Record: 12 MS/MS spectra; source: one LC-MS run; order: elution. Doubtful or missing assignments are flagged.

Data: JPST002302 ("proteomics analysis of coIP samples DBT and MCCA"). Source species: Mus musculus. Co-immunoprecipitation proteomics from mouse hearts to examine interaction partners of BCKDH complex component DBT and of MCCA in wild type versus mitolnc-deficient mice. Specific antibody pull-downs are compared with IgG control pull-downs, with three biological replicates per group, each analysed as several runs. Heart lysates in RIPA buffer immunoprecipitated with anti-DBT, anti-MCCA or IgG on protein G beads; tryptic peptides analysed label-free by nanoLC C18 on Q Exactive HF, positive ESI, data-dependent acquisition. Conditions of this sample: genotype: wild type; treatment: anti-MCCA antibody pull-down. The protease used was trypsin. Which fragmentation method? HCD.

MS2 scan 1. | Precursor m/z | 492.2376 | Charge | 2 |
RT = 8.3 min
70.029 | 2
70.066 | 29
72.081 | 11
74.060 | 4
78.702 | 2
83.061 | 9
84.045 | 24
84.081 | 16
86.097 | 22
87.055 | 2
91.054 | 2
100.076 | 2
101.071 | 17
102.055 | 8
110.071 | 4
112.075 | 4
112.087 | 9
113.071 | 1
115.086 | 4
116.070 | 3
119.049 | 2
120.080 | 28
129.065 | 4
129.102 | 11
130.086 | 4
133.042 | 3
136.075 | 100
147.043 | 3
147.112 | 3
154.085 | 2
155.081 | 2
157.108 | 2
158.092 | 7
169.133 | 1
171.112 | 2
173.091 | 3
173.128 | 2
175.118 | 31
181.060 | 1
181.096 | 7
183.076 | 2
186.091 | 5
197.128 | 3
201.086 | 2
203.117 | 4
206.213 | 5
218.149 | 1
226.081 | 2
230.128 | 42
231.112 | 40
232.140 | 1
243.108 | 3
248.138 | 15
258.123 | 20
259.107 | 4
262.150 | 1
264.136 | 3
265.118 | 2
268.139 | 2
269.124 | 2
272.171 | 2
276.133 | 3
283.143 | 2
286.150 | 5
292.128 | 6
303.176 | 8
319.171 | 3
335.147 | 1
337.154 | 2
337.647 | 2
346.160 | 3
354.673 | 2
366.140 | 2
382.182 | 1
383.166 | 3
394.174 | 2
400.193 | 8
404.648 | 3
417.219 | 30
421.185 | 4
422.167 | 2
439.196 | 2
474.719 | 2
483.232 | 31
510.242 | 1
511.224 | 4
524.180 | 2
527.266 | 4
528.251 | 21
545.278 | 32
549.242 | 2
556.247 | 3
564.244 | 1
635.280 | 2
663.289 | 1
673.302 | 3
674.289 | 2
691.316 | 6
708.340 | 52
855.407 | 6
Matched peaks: 175.118 = y1 +R; 303.176 = y2 +Q; 417.219 = y3 +N; 545.278 = y4 +Q; 708.340 = y5 +Y; 354.673 = y5^2+; 855.407 = y6 +F; 276.133 = b2 +QF; 439.196 = b3 +Y; 157.108 = y1-H2O; 158.092 = y1-NH3; 286.150 = y2-NH3; 400.193 = y3-NH3; 527.266 = y4-H2O; 528.251 = y4-NH3; 691.316 = y5-NH3; 346.160 = y5-NH3^2+; 258.123 = b2-H2O; 259.107 = b2-NH3; 421.185 = b3-H2O; 422.167 = b3-NH3; 549.242 = b4-H2O; 663.289 = b5-H2O; 101.071 = a1; 248.138 = a2; 483.232 = p-H2O^2+; 243.108 = internal QN; 292.128 = internal YQ; 84.045 = imm. Q-NH3; 87.055 = imm. N; 112.087 = imm. R-NH3; 120.080 = imm. F; 136.075 = imm. Y
Hits:
  QFYQNQR (0.99)
Mods: none
Precursor error: -1.5 ppm
Specificity: one end was not made by the enzyme

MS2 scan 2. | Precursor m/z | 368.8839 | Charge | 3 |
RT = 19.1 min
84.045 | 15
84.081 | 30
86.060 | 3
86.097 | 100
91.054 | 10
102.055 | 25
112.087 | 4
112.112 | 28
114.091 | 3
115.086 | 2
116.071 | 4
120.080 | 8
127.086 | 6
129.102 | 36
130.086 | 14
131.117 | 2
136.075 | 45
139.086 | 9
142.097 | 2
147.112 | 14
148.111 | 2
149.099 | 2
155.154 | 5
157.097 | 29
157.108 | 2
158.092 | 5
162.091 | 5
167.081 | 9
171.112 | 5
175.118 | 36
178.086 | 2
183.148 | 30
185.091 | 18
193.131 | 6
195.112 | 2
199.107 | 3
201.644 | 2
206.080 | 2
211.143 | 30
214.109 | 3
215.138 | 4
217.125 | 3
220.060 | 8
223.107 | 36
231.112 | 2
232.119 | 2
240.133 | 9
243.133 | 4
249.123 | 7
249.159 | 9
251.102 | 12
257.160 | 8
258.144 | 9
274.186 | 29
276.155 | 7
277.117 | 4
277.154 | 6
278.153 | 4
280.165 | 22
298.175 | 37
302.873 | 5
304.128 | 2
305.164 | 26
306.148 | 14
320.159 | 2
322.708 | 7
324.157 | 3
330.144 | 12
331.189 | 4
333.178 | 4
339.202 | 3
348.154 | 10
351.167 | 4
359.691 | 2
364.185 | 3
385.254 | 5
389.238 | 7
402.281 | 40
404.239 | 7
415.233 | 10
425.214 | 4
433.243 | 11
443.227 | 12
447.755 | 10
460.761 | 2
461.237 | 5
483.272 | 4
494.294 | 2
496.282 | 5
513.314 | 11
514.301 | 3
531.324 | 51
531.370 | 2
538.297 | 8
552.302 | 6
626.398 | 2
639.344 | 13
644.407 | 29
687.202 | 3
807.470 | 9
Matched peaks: 175.118 = y1 +R; 274.186 = y2 +V; 402.281 = y3 +K; 201.644 = y3^2+; 531.324 = y4 +E; 644.407 = y5 +L; 322.708 = y5^2+; 807.470 = y6 +Y; 404.239 = y6^2+; 447.755 = y7^2+ +S; 483.272 = y8^2+ +A; 211.143 = b2 +(+26)-LA; 298.175 = b3 +S; 461.237 = b4 +Y; 157.108 = y1-H2O; 158.092 = y1-NH3; 257.160 = y2-NH3; 385.254 = y3-NH3; 513.314 = y4-H2O; 514.301 = y4-NH3; 626.398 = y5-H2O; 193.131 = b2-H2O; 280.165 = b3-H2O; 443.227 = b4-H2O; 112.112 = a1; 183.148 = a2; 433.243 = a4; 215.138 = internal LE-CO; 223.107 = internal SY-CO; 240.133 = internal EK-H2O; 243.133 = internal LE; 249.159 = internal YL-CO; 251.102 = internal SY; 258.144 = internal EK; 277.154 = internal YL; 364.185 = internal SYL; 84.045 = imm. E-H2O; 84.081 = imm. K-NH3; 86.097 = imm. L/I; 102.055 = imm. E; 112.087 = imm. R-NH3; 136.075 = imm. Y
Hits:
  (+26)-LASYLEKVR (0.90)
Mods: an acetaldehyde adduct on the N-terminus
Precursor error: -3.6 ppm

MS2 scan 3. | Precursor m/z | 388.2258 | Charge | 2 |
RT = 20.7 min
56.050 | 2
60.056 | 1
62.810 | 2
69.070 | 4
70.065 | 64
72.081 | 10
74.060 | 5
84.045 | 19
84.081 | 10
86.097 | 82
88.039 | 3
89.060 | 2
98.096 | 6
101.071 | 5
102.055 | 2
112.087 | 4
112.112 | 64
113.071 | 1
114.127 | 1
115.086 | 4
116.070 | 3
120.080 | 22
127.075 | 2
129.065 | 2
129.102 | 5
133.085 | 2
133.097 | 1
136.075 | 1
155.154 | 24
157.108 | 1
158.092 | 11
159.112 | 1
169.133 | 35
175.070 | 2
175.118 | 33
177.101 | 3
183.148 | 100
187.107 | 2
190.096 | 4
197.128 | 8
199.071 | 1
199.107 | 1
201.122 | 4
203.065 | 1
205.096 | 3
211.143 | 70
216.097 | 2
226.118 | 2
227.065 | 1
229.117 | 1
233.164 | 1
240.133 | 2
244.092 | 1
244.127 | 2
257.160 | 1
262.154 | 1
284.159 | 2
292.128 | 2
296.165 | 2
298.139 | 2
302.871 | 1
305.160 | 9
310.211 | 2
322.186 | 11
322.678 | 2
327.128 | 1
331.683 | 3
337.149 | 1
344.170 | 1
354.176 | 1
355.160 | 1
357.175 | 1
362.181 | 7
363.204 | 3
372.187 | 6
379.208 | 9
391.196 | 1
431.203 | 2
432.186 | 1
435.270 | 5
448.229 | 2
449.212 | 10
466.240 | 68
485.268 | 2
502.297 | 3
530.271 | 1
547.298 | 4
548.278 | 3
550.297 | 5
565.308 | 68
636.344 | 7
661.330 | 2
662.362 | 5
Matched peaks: 175.118 = y1 +R; 322.186 = y2 +F; 379.208 = y3 +G; 466.240 = y4 +S; 565.308 = y5 +V; 636.344 = y6 +A; 211.143 = b2 +(+26)-IA; 310.211 = b3 +V; 157.108 = y1-H2O; 158.092 = y1-NH3; 305.160 = y2-NH3; 362.181 = y3-NH3; 448.229 = y4-H2O; 449.212 = y4-NH3; 547.298 = y5-H2O; 548.278 = y5-NH3; 112.112 = a1; 183.148 = a2; 159.112 = internal VS-CO; 177.101 = internal GF-CO; 187.107 = internal VS; 205.096 = internal GF; 226.118 = internal VSG-H2O; 244.127 = internal VSG; 292.128 = internal SGF; 391.196 = internal VSGF; 72.081 = imm. V; 86.097 = imm. L/I; 112.087 = imm. R-NH3; 120.080 = imm. F
Hits:
  (+26)-IAVSGFR (0.85)
Mods: an acetaldehyde adduct on the N-terminus
Precursor error: -2.3 ppm

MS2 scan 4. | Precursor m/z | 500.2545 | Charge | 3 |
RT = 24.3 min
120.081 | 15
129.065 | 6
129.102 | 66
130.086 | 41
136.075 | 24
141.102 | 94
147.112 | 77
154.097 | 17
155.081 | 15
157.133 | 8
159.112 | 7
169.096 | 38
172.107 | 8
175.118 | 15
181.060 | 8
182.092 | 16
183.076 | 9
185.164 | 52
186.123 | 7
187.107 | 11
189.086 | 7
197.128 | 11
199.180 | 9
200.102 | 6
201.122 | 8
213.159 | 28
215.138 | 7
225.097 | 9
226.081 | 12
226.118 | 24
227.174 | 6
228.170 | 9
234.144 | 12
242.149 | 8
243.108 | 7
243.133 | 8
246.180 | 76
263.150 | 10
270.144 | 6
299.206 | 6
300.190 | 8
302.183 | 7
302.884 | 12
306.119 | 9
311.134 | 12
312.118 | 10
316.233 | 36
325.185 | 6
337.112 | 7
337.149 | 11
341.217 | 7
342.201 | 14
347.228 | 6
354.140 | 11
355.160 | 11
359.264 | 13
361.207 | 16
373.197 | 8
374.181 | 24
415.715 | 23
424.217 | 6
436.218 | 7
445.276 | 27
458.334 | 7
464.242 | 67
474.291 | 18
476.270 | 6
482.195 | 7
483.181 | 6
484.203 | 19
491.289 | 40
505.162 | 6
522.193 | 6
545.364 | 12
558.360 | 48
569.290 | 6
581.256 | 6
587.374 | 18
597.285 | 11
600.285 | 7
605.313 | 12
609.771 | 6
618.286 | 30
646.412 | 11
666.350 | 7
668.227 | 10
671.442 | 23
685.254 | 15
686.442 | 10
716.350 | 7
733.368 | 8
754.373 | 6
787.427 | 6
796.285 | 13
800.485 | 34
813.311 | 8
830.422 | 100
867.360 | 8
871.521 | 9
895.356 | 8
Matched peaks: 147.112 = y1 +K; 246.180 = y2 +V; 361.207 = y3 +D; 474.291 = y4 +L; 587.374 = y5 +L; 686.442 = y6 +V; 243.108 = b2 +QN; 522.193 = b4 +QE(na); 685.254 = b5 +Y; 813.311 = b6 +Q; 129.102 = y1-H2O; 130.086 = y1-NH3; 228.170 = y2-H2O; 225.097 = b2-H2O; 226.081 = b2-NH3; 354.140 = b3-NH3; 505.162 = b4-NH3; 668.227 = b5-NH3; 796.285 = b6-NH3; 895.356 = b7-NH3; 341.217 = internal QVL; 342.201 = internal LLD; 136.075 = imm. Y
Hits:
  QNQEYQVLLDVK and a sodium ion in place of a proton (+21.982 Da), position not fixed by the fragments (0.90)

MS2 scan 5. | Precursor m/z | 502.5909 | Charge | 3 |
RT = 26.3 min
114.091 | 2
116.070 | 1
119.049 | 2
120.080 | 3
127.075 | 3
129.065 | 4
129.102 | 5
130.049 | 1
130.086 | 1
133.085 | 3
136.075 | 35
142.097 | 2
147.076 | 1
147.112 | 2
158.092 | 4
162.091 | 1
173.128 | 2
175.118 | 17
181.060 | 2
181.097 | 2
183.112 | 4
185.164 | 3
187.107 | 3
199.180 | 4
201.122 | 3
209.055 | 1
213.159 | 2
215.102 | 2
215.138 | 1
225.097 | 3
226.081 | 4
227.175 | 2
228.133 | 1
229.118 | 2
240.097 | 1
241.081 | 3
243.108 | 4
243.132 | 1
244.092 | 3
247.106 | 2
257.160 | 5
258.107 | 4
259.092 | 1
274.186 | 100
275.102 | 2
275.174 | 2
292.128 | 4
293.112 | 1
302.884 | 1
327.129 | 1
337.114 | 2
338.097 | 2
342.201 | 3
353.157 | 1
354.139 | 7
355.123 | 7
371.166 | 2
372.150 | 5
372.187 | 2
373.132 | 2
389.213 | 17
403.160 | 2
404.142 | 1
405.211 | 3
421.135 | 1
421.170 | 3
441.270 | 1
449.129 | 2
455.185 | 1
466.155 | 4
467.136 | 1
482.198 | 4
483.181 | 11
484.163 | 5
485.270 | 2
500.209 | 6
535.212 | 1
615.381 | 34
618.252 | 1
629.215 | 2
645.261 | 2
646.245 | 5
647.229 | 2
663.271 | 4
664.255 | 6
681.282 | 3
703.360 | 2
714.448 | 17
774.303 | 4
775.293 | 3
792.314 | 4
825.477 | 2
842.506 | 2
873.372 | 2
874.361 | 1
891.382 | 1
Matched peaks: 175.118 = y1 +R; 274.186 = y2 +V; 389.213 = y3 +D; 615.381 = y5 +LL; 714.448 = y6 +V; 842.506 = y7 +Q; 243.108 = b2 +QN; 372.150 = b3 +Q(deam); 664.255 = b5 +EY; 792.314 = b6 +Q; 891.382 = b7 +V; 158.092 = y1-NH3; 257.160 = y2-NH3; 372.187 = y3-NH3; 485.270 = y4-NH3; 825.477 = y7-NH3; 225.097 = b2-H2O; 226.081 = b2-NH3; 354.139 = b3-H2O; 355.123 = b3-NH3; 483.181 = b4-H2O; 484.163 = b4-NH3; 646.245 = b5-H2O; 647.229 = b5-NH3; 774.303 = b6-H2O; 775.293 = b6-NH3; 873.372 = b7-H2O; 874.361 = b7-NH3; 185.164 = internal VL-CO; 187.107 = internal DV-CO; 199.180 = internal LL-CO; 201.122 = internal LD-CO; 213.159 = internal VL; 215.102 = internal DV; 227.175 = internal LL; 228.133 = internal QV; 229.118 = internal LD; 241.081 = internal Q(deam)E-H2O; 244.092 = internal NQ(deam); 259.092 = internal Q(deam)E; 275.102 = internal EY-H2O; 292.128 = internal YQ; 293.112 = internal EY; 342.201 = internal LLD; 373.132 = internal NQ(deam)E; 403.160 = internal EYQ-H2O; 421.170 = internal EYQ; 441.270 = internal VLLD; 136.075 = imm. Y
Hits:
  QNQ(deam)EYQVLLDVR (0.65)
  QNQEYQ(deam)VLLDVR (0.20)

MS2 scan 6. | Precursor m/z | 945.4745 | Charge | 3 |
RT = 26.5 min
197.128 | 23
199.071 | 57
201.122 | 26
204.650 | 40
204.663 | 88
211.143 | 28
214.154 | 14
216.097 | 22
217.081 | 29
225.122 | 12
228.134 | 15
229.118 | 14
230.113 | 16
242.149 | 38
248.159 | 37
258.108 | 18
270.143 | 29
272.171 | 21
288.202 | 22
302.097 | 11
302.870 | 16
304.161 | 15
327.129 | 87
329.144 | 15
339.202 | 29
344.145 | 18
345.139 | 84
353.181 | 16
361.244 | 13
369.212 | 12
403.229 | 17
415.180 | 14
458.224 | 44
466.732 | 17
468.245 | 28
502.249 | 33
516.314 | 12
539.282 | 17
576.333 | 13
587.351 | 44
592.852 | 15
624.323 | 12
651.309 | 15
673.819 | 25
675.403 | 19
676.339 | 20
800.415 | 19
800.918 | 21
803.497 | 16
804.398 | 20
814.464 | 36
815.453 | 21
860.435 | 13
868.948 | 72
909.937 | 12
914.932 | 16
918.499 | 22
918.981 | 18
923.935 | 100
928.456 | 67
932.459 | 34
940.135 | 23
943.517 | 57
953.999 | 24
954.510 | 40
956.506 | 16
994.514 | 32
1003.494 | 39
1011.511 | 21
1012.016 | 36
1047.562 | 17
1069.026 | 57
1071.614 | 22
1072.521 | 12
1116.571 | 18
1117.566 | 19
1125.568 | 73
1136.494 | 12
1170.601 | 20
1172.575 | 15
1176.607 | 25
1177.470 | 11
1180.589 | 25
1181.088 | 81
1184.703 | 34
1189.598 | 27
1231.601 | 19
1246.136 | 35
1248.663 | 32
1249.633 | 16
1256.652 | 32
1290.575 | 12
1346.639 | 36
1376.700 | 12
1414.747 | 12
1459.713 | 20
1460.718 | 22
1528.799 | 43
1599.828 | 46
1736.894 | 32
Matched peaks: 248.159 = y2 +TK; 361.244 = y3 +L; 576.333 = y5 +NT; 675.403 = y6 +V; 803.497 = y7 +K; 1047.562 = y9 +ED; 1176.607 = y10 +E; 624.323 = y11^2+ +A; 211.143 = b2 +(+26)-AL; 339.202 = b3 +Q; 468.245 = b4 +E; 539.282 = b5 +A; 676.339 = b6 +H; 804.398 = b7 +Q; 932.459 = b8 +Q; 466.732 = b8^2+; 1003.494 = b9 +A; 502.249 = b9^2+; 1116.571 = b10 +L; 1231.601 = b11 +D; 1346.639 = b12 +D; 673.819 = b12^2+; 1459.713 = b13 +L; 329.144 = internal QEA; 344.145 = internal LDD; 415.180 = internal ALDD; 1117.566 = b10 M+1; 1460.718 = b13 M+1
Hits:
  (+26)-ALQEAHQQALDDLQAEEDKVNTLTK (0.45)

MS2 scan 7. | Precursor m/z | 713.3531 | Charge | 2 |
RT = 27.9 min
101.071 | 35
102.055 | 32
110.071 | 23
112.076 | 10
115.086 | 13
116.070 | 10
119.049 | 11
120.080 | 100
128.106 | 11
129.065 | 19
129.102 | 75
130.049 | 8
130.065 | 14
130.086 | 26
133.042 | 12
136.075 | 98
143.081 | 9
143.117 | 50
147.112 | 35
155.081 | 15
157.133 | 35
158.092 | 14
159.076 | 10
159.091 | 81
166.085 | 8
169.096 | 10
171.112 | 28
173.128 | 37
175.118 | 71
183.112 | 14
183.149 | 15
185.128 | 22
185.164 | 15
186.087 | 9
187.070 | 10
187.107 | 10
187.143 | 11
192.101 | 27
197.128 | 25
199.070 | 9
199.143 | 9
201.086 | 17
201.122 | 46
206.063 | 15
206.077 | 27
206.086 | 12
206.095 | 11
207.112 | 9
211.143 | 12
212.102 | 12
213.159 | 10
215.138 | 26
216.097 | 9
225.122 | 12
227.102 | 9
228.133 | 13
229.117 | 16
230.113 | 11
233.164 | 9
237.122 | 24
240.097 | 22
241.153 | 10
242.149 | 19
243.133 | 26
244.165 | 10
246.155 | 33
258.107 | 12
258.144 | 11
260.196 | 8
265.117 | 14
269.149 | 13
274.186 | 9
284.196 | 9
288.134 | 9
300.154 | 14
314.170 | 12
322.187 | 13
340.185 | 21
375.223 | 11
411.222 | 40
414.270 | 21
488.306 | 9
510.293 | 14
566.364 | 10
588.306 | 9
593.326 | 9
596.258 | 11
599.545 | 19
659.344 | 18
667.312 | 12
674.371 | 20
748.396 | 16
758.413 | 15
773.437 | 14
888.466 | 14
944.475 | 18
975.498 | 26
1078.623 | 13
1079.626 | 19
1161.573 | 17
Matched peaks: 147.112 = y1 +K; 375.223 = y3 +VE; 488.306 = y4 +L; 674.371 = y6 +GQ(deam); 773.437 = y7 +V; 888.466 = y8 +D; 975.498 = y9 +S; 1161.573 = y10 +W; 265.117 = b2 +YT; 129.102 = y1-H2O; 130.086 = y1-NH3; 258.144 = y2-H2O; 237.122 = a2; 300.154 = internal GQ(deam)L; 102.055 = imm. E; 136.075 = imm. Y; 159.091 = imm. W
Hits:
  YTWSDVGQ(deam)LVEK (0.90)
Mods: deamidation on Q8
Precursor error: +6.5 ppm

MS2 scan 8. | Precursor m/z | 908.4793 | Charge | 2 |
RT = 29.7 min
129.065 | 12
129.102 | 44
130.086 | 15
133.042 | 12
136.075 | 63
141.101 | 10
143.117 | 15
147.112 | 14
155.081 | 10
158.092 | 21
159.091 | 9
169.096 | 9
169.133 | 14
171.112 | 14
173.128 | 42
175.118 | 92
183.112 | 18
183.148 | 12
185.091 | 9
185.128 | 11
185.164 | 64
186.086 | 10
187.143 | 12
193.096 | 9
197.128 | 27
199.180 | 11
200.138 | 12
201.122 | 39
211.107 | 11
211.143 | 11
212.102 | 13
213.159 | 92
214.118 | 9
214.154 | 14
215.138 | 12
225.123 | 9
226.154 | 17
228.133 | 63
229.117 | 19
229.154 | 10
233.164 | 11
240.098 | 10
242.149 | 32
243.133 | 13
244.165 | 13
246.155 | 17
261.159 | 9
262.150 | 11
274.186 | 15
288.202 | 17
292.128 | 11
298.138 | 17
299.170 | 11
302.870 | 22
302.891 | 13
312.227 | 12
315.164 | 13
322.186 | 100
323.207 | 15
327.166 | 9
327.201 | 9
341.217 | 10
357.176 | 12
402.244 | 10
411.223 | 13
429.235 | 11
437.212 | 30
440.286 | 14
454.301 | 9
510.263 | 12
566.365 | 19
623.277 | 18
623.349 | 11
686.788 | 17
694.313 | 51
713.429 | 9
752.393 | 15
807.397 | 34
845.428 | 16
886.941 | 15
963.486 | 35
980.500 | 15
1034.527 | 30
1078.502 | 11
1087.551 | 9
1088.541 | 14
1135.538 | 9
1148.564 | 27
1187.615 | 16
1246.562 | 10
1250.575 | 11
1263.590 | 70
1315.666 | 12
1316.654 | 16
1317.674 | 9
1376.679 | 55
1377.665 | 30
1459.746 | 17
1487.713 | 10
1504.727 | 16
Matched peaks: 175.118 = y1 +R; 322.186 = y2 +F; 437.212 = y3 +D; 623.277 = y5 +AD; 694.313 = y6 +A; 807.397 = y7 +L; 963.486 = y8 +K(fo); 1034.527 = y9 +A; 1148.564 = y10 +N; 1263.590 = y11 +D; 1376.679 = y12 +I; 1504.727 = y13 +Q; 213.159 = b2 +LV; 312.227 = b3 +V; 440.286 = b4 +Q; 158.092 = y1-NH3; 1246.562 = y11-NH3; 1487.713 = y13-NH3; 185.164 = a2; 327.201 = internal VVQ; 341.217 = internal VQI; 357.176 = internal QID
Hits:
  LVVQIDNAK(fo)LAADDFR (0.90)
Mods: formylation on K9
Precursor error: -4.7 ppm

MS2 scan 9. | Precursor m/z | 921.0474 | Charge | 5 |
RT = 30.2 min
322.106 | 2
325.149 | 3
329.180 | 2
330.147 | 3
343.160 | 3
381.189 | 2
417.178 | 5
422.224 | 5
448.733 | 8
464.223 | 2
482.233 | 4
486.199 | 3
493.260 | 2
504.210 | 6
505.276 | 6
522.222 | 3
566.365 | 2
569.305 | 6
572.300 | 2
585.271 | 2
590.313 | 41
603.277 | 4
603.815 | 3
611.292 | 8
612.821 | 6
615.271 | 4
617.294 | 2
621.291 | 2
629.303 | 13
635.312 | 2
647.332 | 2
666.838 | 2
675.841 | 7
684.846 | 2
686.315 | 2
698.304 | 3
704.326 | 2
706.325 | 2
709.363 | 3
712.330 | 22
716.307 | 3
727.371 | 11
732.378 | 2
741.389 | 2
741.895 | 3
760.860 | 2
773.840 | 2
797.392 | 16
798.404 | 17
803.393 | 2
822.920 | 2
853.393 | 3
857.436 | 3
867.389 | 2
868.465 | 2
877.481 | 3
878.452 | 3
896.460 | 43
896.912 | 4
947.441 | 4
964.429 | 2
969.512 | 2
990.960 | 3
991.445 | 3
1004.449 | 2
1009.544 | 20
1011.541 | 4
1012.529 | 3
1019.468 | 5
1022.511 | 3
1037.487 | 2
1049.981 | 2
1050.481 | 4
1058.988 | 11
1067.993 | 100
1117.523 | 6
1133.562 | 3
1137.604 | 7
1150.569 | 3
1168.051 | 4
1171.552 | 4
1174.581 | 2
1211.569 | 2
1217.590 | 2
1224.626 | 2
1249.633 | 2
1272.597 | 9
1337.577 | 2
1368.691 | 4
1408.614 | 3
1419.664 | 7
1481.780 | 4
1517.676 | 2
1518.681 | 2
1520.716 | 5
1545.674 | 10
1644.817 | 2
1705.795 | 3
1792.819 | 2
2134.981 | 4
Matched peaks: 1368.691 = y12; 684.846 = y12^2+; 1481.780 = y13 +L; 741.389 = y13^2+; 704.326 = b6; 732.378 = y6-H2O; 675.841 = y12-H2O^2+; 1168.051 = y21-NH3^2+; 1224.626 = y22-NH3^2+; 686.315 = b6-H2O; 741.895 = y13^2+ M+1
Hits:
  DFLQAQ(deam)QVQSPVELYSDWLSVGHVDEFLSFVPTSDQKGFR isolated at M+1 (0.25)
  DFLQ(deam)AQQVQSPVELYSDWLSVGHVDEFLSFVPTSDQKGFR isolated at M+1 (0.20)
  DFLQAQQVQSPVELYSDWLSVGHVDEFLSFVPTSDQKGFR isolated at M+2 (0.05)

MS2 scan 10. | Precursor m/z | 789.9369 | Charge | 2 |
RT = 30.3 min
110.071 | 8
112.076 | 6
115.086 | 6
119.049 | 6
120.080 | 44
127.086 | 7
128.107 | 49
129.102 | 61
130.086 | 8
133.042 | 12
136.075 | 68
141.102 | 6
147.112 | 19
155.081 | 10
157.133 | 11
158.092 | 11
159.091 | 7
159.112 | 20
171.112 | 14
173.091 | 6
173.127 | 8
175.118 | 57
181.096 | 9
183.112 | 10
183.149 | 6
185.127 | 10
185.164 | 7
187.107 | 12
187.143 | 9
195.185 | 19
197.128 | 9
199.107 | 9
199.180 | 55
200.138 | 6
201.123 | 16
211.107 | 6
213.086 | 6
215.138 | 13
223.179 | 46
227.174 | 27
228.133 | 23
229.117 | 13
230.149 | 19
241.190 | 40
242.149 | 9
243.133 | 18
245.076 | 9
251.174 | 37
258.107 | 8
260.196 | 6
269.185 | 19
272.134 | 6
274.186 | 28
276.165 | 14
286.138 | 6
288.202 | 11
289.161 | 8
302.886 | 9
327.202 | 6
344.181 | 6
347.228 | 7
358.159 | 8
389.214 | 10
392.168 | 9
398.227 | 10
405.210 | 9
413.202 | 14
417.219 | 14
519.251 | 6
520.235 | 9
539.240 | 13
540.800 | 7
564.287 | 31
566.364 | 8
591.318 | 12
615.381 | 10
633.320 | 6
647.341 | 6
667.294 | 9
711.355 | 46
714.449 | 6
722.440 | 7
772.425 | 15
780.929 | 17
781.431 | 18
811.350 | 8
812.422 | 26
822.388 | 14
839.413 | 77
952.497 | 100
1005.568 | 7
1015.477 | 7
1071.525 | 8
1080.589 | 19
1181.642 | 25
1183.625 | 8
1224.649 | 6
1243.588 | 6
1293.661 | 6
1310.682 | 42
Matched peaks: 175.118 = y1 +R; 289.161 = y2 +N; 417.219 = y3 +Q; 564.287 = y4 +F; 711.355 = y5 +F; 839.413 = y6 +Q; 952.497 = y7 +L; 1080.589 = y8 +K; 540.800 = y8^2+; 1181.642 = y9 +T; 591.318 = y9^2+; 1310.682 = y10 +E; 269.185 = b2 +(ac)-LL; 398.227 = b3 +E; 158.092 = y1-NH3; 272.134 = y2-NH3; 822.388 = y6-NH3; 1293.661 = y10-NH3; 251.174 = b2-H2O; 722.440 = b6-H2O; 128.107 = a1; 241.190 = a2; 780.929 = p-H2O^2+; 215.138 = internal LE-CO; 230.149 = internal TK; 242.149 = internal LQ; 243.133 = internal LE; 344.181 = internal LET; 389.214 = internal LQF; 120.080 = imm. F; 781.431 = p-H2O^2+ M+1
Hits:
  (ac)-LLETKLQFFQNR (0.85)
Mods: acetylation on the N-terminus
Precursor error: +1.7 ppm

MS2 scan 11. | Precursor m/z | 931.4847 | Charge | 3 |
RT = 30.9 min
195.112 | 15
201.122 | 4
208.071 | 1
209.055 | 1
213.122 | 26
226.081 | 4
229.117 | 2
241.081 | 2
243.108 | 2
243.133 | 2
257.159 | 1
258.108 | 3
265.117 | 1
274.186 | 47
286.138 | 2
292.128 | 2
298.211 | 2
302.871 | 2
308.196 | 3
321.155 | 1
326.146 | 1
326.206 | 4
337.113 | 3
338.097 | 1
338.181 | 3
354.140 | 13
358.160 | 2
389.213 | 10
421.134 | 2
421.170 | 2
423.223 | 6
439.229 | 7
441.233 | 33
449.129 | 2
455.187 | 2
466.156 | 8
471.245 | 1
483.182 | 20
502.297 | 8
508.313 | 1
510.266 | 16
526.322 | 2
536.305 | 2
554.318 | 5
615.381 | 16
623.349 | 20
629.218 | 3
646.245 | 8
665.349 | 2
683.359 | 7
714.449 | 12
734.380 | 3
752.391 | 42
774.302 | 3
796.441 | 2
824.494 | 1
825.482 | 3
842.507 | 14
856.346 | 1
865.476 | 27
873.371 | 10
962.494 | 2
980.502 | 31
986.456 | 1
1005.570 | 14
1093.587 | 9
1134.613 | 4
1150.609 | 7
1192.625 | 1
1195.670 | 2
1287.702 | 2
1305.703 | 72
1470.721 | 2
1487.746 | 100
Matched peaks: 338.181 = y2 +YR; 439.229 = y3 +T; 510.266 = y4 +A; 623.349 = y5 +I; 752.391 = y6 +E; 865.476 = y7 +I; 980.502 = y8 +D; 1093.587 = y9 +L; 201.122 = b3^2+ +MLR; 321.155 = y2-NH3; 734.380 = y6-H2O; 962.494 = y8-H2O; 298.211 = internal LAL; 358.160 = internal DIE; 471.245 = internal LDIE
Hits:
  MLREHQELMSMKLALDIEIATYR isolated at M+1 (0.90)
Mods: none

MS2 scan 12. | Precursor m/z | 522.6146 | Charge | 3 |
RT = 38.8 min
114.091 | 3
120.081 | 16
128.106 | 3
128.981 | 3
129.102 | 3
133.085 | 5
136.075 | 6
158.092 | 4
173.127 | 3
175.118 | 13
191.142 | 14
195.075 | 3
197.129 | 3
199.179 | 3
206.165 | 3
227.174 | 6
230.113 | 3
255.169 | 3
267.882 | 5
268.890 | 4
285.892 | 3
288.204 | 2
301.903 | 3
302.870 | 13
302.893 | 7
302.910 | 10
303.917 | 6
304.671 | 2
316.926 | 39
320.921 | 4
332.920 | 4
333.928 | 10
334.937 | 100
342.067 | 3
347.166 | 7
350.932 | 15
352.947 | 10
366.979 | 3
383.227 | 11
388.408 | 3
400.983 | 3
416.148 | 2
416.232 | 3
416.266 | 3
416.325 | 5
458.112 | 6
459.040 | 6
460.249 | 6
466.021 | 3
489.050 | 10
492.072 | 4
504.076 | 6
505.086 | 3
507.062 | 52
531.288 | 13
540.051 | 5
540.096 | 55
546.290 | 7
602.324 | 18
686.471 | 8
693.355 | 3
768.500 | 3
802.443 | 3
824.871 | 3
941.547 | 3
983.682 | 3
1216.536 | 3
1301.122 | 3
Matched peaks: 175.118 = y1 +R; 347.166 = y3 +GD; 460.249 = y4 +I; 531.288 = y5 +A; 602.324 = y6 +A; 802.443 = y8 +SI; 255.169 = b2 +(ac)-VI; 383.227 = b3 +Q; 546.290 = b4 +Y; 693.355 = b5 +F; 158.092 = y1-NH3; 114.091 = a1; 227.174 = a2; 120.081 = imm. F; 136.075 = imm. Y
Hits:
  (ac)-VIQYFASIAAIGDR (0.90)
Mods: acetylation on the N-terminus
Precursor error: -1.9 ppm